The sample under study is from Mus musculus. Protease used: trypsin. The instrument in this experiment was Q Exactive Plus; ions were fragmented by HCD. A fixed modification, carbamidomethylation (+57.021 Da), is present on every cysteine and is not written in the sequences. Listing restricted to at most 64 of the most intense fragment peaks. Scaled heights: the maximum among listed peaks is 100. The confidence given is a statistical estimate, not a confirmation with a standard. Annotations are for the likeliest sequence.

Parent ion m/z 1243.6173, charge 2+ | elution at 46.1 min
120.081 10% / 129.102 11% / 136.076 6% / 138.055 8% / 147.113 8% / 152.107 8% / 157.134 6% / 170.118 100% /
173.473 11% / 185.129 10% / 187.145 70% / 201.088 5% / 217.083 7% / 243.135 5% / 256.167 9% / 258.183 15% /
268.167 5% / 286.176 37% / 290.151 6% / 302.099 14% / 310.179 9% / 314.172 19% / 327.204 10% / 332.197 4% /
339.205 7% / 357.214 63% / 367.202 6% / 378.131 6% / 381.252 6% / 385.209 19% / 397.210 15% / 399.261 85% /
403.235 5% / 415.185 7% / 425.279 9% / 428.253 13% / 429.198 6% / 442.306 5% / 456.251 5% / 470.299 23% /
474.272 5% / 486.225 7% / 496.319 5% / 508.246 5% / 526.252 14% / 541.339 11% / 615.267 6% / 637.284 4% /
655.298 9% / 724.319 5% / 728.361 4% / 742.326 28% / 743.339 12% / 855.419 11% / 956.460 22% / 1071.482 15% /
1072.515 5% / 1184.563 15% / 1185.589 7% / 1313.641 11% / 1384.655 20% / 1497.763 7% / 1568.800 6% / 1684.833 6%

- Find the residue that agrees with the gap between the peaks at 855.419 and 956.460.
  The step is 101.041; threonine (T) has residue mass 101.048 and matches it.

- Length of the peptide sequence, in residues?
  It contains 22 residues.

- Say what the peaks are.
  [(120.08, "imm(F)"), (129.10, "y1-H2O"), (136.08, "imm(Y)"), (147.11, "y1"), (157.13, "a2"), (185.13, "b2"), (256.17, "internal-AIA"), (290.15, "internal-AAF"), (302.10, "internal-DDA"), (310.18, "y2"), (314.17, "internal-IAE"), (357.21, "internal-AK(+86.04)A"), (378.13, "internal-FDD"), (381.25, "b3-H2O"), (385.21, "internal-AIAE"), (397.21, "y3"), (399.26, "b3"), (415.19, "internal-DDAI"), (428.25, "internal-AK(+86.04)AA"), (429.20, "internal-AELD"), (442.31, "a4"), (470.30, "b4"), (508.25, "y4-H2O"), (526.25, "y4"), (541.34, "b5"), (637.28, "y5-H2O"), (655.30, "y5"), (724.32, "y6-H2O"), (742.33, "y6"), (855.42, "y7"), (956.46, "y8"), (1071.48, "y9"), (1184.56, "y10"), (1384.66, "y12")]

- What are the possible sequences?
  #1 LAK(+86.04)AAFDDAIAELDTLSEESYK | 90%

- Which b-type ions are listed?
  b2, b3, b4 and b5.

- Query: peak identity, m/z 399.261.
  m/z 399.261 represents b3, namely the first 3 residues (LAK), charge 1+.

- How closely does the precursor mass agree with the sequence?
  The computed m/z is 1243.6129; the error is therefore +3.6 ppm.

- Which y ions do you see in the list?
  y1, y2, y3, y4, y5, y6, y7, y8, y9, y10 and y12.